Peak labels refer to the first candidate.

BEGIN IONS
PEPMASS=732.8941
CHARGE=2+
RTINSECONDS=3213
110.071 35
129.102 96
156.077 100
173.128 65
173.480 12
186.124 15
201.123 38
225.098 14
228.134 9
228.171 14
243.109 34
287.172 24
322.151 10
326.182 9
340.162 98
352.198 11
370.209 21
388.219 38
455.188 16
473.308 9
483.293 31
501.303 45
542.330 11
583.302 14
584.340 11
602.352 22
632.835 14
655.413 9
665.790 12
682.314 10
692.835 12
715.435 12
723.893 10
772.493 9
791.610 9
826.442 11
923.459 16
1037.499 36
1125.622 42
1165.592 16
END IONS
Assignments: 110.07 Imm-H | 156.08 y1 | 173.13 a2 | 201.12 b2 | 225.10 y2-H2O | 228.13 internal NL | 228.17 internal VK | 243.11 y2 | 322.15 y3-H2O | 340.16 y3 | 455.19 y4 | 542.33 b5 | 583.30 y10(2+) | 632.84 y11(2+) | 655.41 b6 | 682.31 y6 | 723.89 precursor-H2O(2+) | 923.46 y8 | 1037.50 y9 | 1125.62 b10 | 1165.59 y10
Possible identities:
  SIVKNLQNLDPSH	high
Modified residues: none; Theoretical neutral mass: 1463.7732 Da; Share of listed intensity explained: 60%; Backbone bonds with an ion: 10 of 12; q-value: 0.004; From protein: Cholecystokinin (CCK, P06307); Protein's organism: Homo sapiens; Neutral mass: 1463.774 Da

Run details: The biological source of the sample is Homo sapiens. Experimental condition: run type: fraction series; strain: SK-N-MC expressing HLA-A*02:01; material: cells; health: Ewing sarcoma; treatment: interferon gamma; dose: 100 IU/mL; time: 24 h; extract: HLA class I peptides (bb7.2 immunoprecipitation); fraction: 9. The peptides under study were measured in the absence of a protease digestion step. MS/MS on Orbitrap Fusion, fragmentation by HCD.